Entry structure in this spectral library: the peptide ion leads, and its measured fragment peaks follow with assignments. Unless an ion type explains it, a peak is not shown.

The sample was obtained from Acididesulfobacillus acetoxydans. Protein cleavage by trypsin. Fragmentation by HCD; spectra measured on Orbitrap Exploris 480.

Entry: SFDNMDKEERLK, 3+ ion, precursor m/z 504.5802
104.053; 0.06 (immonium M)
120.081; 0.28 (immonium F)
129.103; 0.32 (y1-H2O+)
130.087; 0.11 (y1-NH3+)
147.114; 0.19 (y1+)
207.114; 1.00 (a2+)
230.079; 0.12 (int(DN))
235.109; 0.10 (b2+)
401.746; 0.05 (y6++)
416.301; 0.04 (y3+)
459.259; 0.04 (y7++)
475.568; 0.04 (y11+++)
524.779; 0.12 (y8++)
545.342; 0.10 (y4+)
573.284; 0.06 (y9-NH3++)
581.801; 0.26 (y9++)
630.309; 0.11 (y10-H2O++)
630.803; 0.26 (y10-NH3++)
639.315; 0.96 (y10++)
674.389; 0.17 (y5+)
704.338; 0.05 (y11-NH3++)
712.851; 0.20 (y11++)
802.483; 0.11 (y6+)
917.510; 0.13 (y7+)
1048.543; 0.04 (y8+)
Chance of being right: 0.99

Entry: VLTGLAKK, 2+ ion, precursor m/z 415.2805
129.103; 0.29 (y1-H2O+)
130.087; 0.06 (y1-NH3+)
147.113; 0.08 (y1+)
185.166; 0.60 (a2+)
187.146; 0.04 (int(LT-CO))
200.140; 0.31 (int(AK))
213.161; 0.24 (b2+)
215.141; 0.02 (int(LT))
257.199; 0.02 (y2-H2O+)
272.163; 0.06 (int(LTG))
275.209; 0.14 (y2+)
300.199; 0.04 (y6-H2O++)
309.206; 0.08 (y6++)
346.248; 0.05 (y3+)
356.742; 0.04 (y7-H2O++)
365.748; 0.05 (y7++)
406.273; 0.08 (precursor-H2O++)
459.332; 0.04 (y4+)
516.354; 0.17 (y5+)
599.393; 0.04 (y6-H2O+)
617.401; 1.00 (y6+)
712.475; 0.05 (y7-H2O+)
730.487; 0.24 (y7+)
Chance of being right: 0.99

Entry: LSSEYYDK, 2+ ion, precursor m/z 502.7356
129.103; 0.34 (y1-H2O+)
130.087; 0.13 (y1-NH3+)
136.077; 0.24 (immonium Y)
147.114; 0.25 (y1+)
173.129; 0.46 (a2+)
183.113; 0.06 (b2-H2O+)
189.089; 0.03 (int(SE-CO))
201.124; 0.26 (b2+)
217.082; 0.09 (int(SE))
262.141; 0.26 (y2+)
270.145; 0.04 (b3-H2O+)
286.103; 0.06 (int(SSE-H2O))
293.112; 0.03 (int(EY))
299.139; 0.03 (int(YY-CO))
304.116; 0.08 (int(SSE))
327.136; 0.03 (int(YY))
380.147; 0.14 (int(SEY))
393.668; 0.03 (y6-H2O++)
425.206; 0.31 (y3+)
442.161; 0.08 (int(YYD))
467.178; 0.08 (int(SSEY))
588.269; 0.37 (y4+)
699.299; 0.05 (y5-H2O+)
717.311; 0.14 (y5+)
804.346; 0.75 (y6+)
873.369; 0.10 (y7-H2O+)
891.378; 1.00 (y7+)
Chance of being right: 0.99

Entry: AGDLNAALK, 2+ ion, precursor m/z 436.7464
101.072; 0.36 (a2+)
129.067; 0.36 (b2+)
129.103; 1.00 (y1-H2O+)
130.087; 0.31 (y1-NH3+)
147.114; 0.65 (y1+)
244.095; 0.27 (b3+)
260.199; 0.13 (y2+)
401.226; 0.80 (y8++)
402.278; 0.15 (y4+)
516.317; 0.41 (y5+)
629.403; 0.32 (y6+)
744.429; 0.34 (y7+)
801.450; 0.57 (y8+)
Chance of being right: 0.99

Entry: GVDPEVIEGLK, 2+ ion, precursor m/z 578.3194
102.056; 0.08 (immonium E)
129.103; 1.00 (a2+)
130.087; 0.04 (y1-NH3+)
143.119; 0.03 (int(GL-CO))
147.113; 0.11 (y1+)
157.098; 0.44 (b2+)
171.113; 0.02 (int(GL))
185.094; 0.07 (int(DP-CO))
199.109; 0.05 (int(PE-CO))
213.088; 0.07 (int(DP))
215.104; 0.04 (int(VD))
227.104; 0.13 (int(PE))
260.197; 0.03 (y2+)
272.126; 0.15 (b3+)
317.220; 0.09 (y3+)
326.172; 0.08 (int(PEV))
342.133; 0.12 (int(DPE))
428.251; 0.03 (y4-H2O+)
433.755; 0.05 (y8-H2O++)
439.258; 0.03 (int(PEVI))
442.760; 0.60 (y8++)
446.265; 0.13 (y4+)
500.275; 0.06 (y9++)
559.347; 0.27 (y5+)
569.315; 0.03 (precursor-H2O++)
625.320; 0.05 (int(PEVIEG))
658.416; 0.28 (y6+)
769.448; 0.05 (y7-H2O+)
787.461; 0.22 (y7+)
884.515; 0.59 (y8+)
999.538; 0.24 (y9+)
Chance of being right: 0.99

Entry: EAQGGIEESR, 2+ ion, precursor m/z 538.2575
101.072; 0.30 (immonium Q)
102.056; 0.03 (a1+)
173.093; 0.13 (a2+)
175.120; 0.04 (y1+)
183.078; 0.15 (b2-H2O+)
200.105; 0.10 (int(AQ))
201.088; 0.05 (b2+)
262.153; 0.18 (y2+)
311.136; 0.17 (b3-H2O+)
329.148; 0.03 (b3+)
368.160; 0.07 (b4-H2O+)
391.196; 0.16 (y3+)
425.179; 0.09 (b5-H2O+)
429.211; 0.30 (y8-H2O++)
438.218; 0.03 (y8++)
502.229; 0.07 (y4-H2O+)
520.236; 0.51 (y4+)
633.326; 0.13 (y5+)
690.347; 0.27 (y6+)
747.368; 1.00 (y7+)
858.399; 0.14 (y8-NH3+)
875.428; 0.19 (y8+)
Chance of being right: 0.99